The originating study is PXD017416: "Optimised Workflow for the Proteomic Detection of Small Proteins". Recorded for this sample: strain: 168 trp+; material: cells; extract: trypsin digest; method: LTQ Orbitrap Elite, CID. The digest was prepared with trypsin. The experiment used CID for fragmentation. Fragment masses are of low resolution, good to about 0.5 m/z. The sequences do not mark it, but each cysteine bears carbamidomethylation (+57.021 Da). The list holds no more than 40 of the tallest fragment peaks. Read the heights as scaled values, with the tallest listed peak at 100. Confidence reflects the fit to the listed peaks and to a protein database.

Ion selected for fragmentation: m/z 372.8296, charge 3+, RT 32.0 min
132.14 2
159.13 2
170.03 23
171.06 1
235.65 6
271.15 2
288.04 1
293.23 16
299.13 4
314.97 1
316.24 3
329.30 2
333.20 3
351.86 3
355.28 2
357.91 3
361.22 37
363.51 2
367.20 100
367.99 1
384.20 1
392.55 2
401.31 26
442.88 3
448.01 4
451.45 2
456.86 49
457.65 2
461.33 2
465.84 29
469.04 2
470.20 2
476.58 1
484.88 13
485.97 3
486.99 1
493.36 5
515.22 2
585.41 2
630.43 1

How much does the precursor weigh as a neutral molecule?
In daltons, 1115.467, from (m/z − 1.00728) × 3.

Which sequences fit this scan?
- WESEDHWK, secure

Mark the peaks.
{"235.65": "y(3)++", "293.23": "y(4)++", "333.20": "y(2)", "357.91": "y(5)++", "367.20": "prec-H2O+++", "401.31": "y(6)++", "456.86": "y(7)-H2O++", "465.84": "y(7)++"}

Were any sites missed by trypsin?
No missed sites.